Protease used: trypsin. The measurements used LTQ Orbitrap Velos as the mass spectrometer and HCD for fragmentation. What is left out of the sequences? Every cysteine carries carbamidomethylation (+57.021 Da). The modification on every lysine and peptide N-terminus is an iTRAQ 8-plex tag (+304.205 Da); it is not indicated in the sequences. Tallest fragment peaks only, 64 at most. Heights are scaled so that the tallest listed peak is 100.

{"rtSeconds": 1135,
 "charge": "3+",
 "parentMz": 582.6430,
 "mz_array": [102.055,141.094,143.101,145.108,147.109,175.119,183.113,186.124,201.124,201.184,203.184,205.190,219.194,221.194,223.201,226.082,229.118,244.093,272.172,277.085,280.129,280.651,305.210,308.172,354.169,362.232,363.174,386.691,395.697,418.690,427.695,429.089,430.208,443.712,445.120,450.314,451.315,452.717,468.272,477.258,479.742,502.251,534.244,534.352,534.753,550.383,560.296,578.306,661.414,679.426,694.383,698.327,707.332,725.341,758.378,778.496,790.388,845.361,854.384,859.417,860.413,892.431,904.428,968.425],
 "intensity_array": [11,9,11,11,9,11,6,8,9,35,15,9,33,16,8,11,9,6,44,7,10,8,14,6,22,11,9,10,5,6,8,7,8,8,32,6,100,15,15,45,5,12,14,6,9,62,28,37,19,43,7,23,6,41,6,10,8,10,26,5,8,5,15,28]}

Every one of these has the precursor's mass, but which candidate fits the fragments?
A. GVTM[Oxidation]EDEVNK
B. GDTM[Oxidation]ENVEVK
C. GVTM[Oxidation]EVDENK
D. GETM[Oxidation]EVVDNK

The answer is B, GDTM[Oxidation]ENVEVK.

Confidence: confident
Annotated peaks: 102.06: imm E | 201.12: int(VE-CO) | 226.08: int(EN-H2O) | 229.12: int(VE) | 244.09: int(EN) | 277.09: int(M[Oxidation]E) | 305.21: whole tag | 362.23: b1 | 451.32: y1 | 477.26: b2 | 550.38: y2 | 560.30: b3-H2O | 578.31: b3 | 661.41: y3-H2O | 679.43: y3 | 707.33: b4-H2O | 725.34: b4 | 778.50: y4 | 790.39: b5-CH4SO | 854.38: b5 | 904.43: b6-CH4SO | 968.43: b6